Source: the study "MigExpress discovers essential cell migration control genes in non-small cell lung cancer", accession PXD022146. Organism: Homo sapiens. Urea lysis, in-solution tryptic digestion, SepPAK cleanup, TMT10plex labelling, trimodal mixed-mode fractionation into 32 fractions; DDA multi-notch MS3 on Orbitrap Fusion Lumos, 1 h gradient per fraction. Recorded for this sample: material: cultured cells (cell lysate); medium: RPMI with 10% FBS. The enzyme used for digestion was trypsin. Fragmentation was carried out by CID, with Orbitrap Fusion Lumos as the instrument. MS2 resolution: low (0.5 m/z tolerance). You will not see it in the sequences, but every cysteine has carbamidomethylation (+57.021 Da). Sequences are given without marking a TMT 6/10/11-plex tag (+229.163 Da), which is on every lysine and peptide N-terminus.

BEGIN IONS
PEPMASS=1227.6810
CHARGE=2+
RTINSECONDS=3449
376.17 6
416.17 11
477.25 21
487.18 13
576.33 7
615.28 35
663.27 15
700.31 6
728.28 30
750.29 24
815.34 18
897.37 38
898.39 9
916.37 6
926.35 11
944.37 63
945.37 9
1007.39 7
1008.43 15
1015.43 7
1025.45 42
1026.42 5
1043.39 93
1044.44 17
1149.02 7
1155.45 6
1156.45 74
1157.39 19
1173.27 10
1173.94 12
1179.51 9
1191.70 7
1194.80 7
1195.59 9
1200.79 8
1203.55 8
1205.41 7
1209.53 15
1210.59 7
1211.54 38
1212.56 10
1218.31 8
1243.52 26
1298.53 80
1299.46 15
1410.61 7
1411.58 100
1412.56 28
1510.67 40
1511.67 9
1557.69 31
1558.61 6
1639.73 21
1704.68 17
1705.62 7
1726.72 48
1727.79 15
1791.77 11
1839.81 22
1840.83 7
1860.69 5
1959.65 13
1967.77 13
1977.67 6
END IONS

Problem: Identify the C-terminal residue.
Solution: Lysine, symbol K.

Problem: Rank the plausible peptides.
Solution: WAQLSEVLSWQFSSVTK
Chance of being right: 99%

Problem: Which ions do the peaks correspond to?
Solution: 376.17 [y1], 416.17 [b1], 477.25 [y2], 487.18 [b2], 576.33 [y3], 615.28 [b3], 663.27 [y4], 700.31 [a4], 728.28 [b4], 750.29 [y5], 815.34 [b5], 897.37 [y6], 898.39 [y6 isotope], 916.37 [a6], 926.35 [b6-H2O], 944.37 [b6], 945.37 [b6 isotope], 1007.39 [y7-H2O], 1008.43 [y7-NH3], 1015.43 [a7], 1025.45 [y7], 1043.39 [b7], 1044.44 [b7 isotope], 1156.45 [b8], 1157.39 [b8 isotope], 1211.54 [y8], 1212.56 [y8 isotope], 1218.31 [precursor-H2O++], 1243.52 [b9], 1298.53 [y9], 1299.46 [y9 isotope], 1411.58 [y10], 1510.67 [y11], 1511.67 [y11 isotope], 1557.69 [b11], 1558.61 [b11 isotope], 1639.73 [y12], 1704.68 [b12], 1705.62 [b12 isotope], 1726.72 [y13], 1727.79 [y13 isotope], 1791.77 [b13], 1839.81 [y14], 1840.83 [y14 isotope], 1860.69 [b14-H2O], 1967.77 [y15]